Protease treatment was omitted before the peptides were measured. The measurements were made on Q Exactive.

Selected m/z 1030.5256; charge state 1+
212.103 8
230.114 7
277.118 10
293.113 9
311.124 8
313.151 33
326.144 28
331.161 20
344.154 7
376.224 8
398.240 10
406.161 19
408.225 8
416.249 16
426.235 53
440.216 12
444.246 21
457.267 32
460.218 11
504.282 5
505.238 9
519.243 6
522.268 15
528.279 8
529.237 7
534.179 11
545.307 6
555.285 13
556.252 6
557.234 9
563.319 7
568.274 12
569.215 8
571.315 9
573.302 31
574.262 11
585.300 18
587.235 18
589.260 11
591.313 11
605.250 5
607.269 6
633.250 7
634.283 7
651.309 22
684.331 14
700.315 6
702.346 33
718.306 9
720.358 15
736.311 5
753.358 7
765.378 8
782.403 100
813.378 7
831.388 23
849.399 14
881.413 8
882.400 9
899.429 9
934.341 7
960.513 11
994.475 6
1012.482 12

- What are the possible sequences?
  TFPNNPVEL (prob. 99%)

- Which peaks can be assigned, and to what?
  326.144 internal-PNN
440.216 internal-NPVE
457.267 y4
460.218 b4
522.268 internal-PNNPV
556.252 b5-H2O
557.234 b5-NH3
571.315 y5
574.262 b5
651.309 internal-PNNPVE
753.358 b7-NH3
765.378 y7-NH3
782.403 y7
881.413 b8-H2O
882.400 b8-NH3
899.429 b8
Likely co-fragmented peptide: TGATIFEEY, charge 1, m/z 1030.48; its peaks: b3 230.114, y2 311.124, b4 331.161, b5 444.246, y4 587.235, b6 591.313, y5 700.315, b7 720.358, b8 849.399